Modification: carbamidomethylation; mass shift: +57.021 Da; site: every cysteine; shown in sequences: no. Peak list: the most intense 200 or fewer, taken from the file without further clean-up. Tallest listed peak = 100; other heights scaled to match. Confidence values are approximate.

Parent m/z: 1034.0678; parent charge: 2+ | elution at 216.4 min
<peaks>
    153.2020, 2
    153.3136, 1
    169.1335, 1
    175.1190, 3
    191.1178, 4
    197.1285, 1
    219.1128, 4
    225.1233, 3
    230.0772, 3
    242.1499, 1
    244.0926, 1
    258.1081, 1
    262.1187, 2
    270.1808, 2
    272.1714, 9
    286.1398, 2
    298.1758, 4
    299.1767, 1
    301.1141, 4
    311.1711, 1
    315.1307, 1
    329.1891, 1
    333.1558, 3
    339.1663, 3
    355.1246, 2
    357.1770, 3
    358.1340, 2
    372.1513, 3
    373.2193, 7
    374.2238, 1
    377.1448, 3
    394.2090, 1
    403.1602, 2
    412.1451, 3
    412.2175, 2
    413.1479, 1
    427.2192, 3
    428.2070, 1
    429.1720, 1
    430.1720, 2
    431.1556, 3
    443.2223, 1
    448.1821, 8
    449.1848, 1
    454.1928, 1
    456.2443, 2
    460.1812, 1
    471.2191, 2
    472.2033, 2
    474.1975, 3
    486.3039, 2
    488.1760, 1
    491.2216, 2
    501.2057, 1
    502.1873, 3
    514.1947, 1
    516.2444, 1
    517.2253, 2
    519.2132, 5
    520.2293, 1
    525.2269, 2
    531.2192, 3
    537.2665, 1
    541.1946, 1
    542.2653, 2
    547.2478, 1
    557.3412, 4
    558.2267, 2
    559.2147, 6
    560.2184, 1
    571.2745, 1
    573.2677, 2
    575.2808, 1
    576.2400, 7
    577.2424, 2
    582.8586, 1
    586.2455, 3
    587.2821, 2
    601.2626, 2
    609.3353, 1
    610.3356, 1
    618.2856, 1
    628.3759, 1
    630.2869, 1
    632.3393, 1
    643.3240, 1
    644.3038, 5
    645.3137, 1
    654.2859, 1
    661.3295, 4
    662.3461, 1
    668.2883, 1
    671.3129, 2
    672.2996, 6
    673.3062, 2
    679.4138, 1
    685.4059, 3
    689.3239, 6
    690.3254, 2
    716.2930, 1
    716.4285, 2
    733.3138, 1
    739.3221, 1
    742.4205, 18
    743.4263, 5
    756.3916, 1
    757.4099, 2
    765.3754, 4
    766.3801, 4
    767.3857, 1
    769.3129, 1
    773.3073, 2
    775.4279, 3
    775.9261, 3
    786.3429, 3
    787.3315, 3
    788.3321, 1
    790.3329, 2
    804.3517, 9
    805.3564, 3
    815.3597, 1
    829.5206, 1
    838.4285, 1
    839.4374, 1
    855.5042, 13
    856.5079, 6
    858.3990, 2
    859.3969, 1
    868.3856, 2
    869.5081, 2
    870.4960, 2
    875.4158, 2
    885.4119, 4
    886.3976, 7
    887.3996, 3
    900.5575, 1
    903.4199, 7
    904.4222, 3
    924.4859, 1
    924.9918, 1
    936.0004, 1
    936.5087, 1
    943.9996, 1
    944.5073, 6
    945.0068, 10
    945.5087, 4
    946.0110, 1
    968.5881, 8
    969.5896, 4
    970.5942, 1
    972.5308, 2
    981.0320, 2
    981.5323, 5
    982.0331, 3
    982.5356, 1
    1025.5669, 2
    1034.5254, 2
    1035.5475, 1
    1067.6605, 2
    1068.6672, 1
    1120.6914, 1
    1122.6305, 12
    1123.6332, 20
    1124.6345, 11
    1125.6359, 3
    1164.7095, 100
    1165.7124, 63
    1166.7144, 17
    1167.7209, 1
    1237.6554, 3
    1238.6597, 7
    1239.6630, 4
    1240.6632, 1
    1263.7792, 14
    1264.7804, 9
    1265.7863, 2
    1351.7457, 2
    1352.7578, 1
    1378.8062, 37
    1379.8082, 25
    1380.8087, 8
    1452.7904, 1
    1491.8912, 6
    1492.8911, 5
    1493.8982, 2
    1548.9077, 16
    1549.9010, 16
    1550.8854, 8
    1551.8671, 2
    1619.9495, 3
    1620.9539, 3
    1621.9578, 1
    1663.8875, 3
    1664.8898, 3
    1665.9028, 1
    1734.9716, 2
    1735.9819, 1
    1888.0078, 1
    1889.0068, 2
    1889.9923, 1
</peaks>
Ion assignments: [(1164.71, "y12"), (1165.71, "y12 isotope"), (1378.81, "y14"), (1379.81, "y14 isotope"), (742.42, "y8"), (1166.71, "y12 2nd isotope"), (1548.91, "y16"), (1549.90, "y16 isotope"), (1263.78, "y13"), (855.50, "y9"), (804.35, "b8"), (1264.78, "y13 isotope"), (272.17, "y2"), (448.18, "b4"), (1380.81, "y14 2nd isotope"), (968.59, "y10"), (903.42, "b9"), (576.24, "b6"), (373.22, "y3"), (886.40, "b9-NH3"), (672.30, "b7-NH3"), (1491.89, "y15"), (559.21, "b6-NH3"), (856.51, "y9 isotope"), (689.32, "b7"), (743.43, "y8 isotope"), (1492.89, "y15 isotope"), (219.11, "b2"), (661.33, "a7"), (885.41, "b9-H2O"), (191.12, "a2"), (301.11, "int NDA"), (557.34, "y5"), (969.59, "y10 isotope"), (787.33, "b8-NH3"), (904.42, "b9 isotope"), (377.14, "int FND"), (1619.95, "y17"), (431.16, "b4-NH3"), (805.36, "b8 isotope"), (357.18, "int DAGI"), (685.41, "y7"), (887.40, "b9-NH3 isotope"), (1620.95, "y17 isotope"), (786.34, "b8-H2O"), (175.12, "y1"), (333.16, "b3"), (230.08, "int ND"), (1067.66, "y11"), (673.31, "b7-NH3 isotope"), (1265.79, "y13 2nd isotope"), (358.13, "int NDAG"), (671.31, "b7-H2O"), (286.14, "int GID"), (690.33, "b7 isotope"), (486.30, "y4"), (577.24, "b6 isotope"), (262.12, "int FN"), (1493.90, "y15 2nd isotope"), (558.23, "b6-H2O"), (430.17, "b4-H2O"), (1734.97, "y18"), (1735.98, "y18 isotope"), (449.18, "b4 isotope"), (501.21, "b5-H2O"), (560.22, "b6-NH3 isotope"), (244.09, "int DAG"), (1621.96, "y17 2nd isotope"), (1167.72, "y12 3rd isotope"), (242.15, "int AGI"), (169.13, "int VP-CO"), (788.33, "b8-NH3 isotope"), (197.13, "int VP"), (628.38, "y6"), (374.22, "y3 isotope"), (1068.67, "y11 isotope"), (582.86, "y12++"), (970.59, "y10 2nd isotope")]
Proposed peptide: AFNDAGIDVPVILGGAALTPR (confident)
Explained intensity: 66%; Bond coverage: 19 of 20; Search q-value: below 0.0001; Residues whose order the peaks leave open: A1-F2

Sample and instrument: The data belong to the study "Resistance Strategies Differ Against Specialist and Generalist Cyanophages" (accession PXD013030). Recorded for this sample: organism: Synechococcus; treatment: cyanophage infection. Proteins were proteolysed with trypsin. Acquired on Q Exactive with HCD.